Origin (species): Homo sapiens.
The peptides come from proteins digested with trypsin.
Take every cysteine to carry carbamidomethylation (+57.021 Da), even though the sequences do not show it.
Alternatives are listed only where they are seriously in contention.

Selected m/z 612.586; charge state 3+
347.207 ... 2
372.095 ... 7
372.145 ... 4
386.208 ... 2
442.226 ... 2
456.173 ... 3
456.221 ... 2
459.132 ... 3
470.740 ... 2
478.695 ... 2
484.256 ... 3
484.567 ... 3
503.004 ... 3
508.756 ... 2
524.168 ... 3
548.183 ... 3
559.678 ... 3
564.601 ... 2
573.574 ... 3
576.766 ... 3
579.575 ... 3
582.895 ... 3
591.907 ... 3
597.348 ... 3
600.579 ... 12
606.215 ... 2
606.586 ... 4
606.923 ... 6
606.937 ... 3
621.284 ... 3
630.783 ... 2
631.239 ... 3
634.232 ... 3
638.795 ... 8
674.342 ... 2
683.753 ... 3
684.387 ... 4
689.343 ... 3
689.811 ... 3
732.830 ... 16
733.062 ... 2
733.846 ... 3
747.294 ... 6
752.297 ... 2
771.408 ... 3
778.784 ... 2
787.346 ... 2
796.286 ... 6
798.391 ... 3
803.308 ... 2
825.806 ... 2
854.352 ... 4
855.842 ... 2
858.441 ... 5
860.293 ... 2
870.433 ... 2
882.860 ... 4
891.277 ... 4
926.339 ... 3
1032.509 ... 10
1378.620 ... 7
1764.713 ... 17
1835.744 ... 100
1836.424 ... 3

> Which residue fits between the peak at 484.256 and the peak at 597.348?
Delta = 113.092; match: leucine or isoleucine (L/I) (residue mass 113.084).

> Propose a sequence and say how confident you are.
1. AGY(+79.97)STDESSSSSLHATR (prob. 0.99)

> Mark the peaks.
mz,ion
347.21,y3
372.10,b3
386.21,y7++
459.13,b4
484.26,y4
597.35,y5
606.59,p-H2O+++
606.92,p-NH3+++
638.80,y12++
684.39,y6
732.83,y14++
771.41,y7
854.35,y15++
858.44,y8
882.86,y16++
891.28,b8
1032.51,y10
1764.71,y16
1835.74,p

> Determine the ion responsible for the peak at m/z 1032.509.
m/z: 1032.509 | Ion: y10 | Description: the last 10 residues (SSSSSLHATR), charge 1+

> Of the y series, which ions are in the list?
y3, y4, y5, y6, y7, y8, y10, y12, y14, y15 and y16.

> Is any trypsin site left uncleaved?
None present.